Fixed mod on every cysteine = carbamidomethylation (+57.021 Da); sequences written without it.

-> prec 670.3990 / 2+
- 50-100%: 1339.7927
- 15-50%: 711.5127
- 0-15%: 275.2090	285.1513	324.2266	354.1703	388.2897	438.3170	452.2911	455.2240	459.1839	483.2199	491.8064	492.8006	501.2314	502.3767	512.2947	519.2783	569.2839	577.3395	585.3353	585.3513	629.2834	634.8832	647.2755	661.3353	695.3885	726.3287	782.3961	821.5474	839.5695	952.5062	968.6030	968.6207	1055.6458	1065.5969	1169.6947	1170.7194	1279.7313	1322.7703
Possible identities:
1) AVNSEQPIIIKK [almost certain]
PTMs: none
Calculated mass: 1338.7871 Da
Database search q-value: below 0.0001
Organism: Caulobacter vibrioides
Order taken from the database: none
Ion assignments:
- 1339.79: parent
- 711.51: y6
- 839.57: y7
- 1169.69: y10
- 585.35: y10^2
- 1055.65: y9
- 629.28: b6
- 483.22: b5-H2O
- 952.51: b9
- 634.88: y11^2
- 324.23: PII internal
- 501.23: b5
- 285.15: b3
- 388.29: y3
- 726.33: b7
- 968.62: y8
- 1065.60: b10
- 459.18: NSEQ internal
- 354.17: b4-H2O
- 275.21: y2

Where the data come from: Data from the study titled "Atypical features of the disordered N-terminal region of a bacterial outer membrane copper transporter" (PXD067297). The sample originates from Caulobacter vibrioides NA1000. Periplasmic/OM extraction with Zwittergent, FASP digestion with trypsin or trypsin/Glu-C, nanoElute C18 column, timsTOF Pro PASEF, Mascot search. Sample conditions: strain: NA1000; medium: PYE. For digestion, trypsin was used. The instrument in this experiment was timsTOF Pro.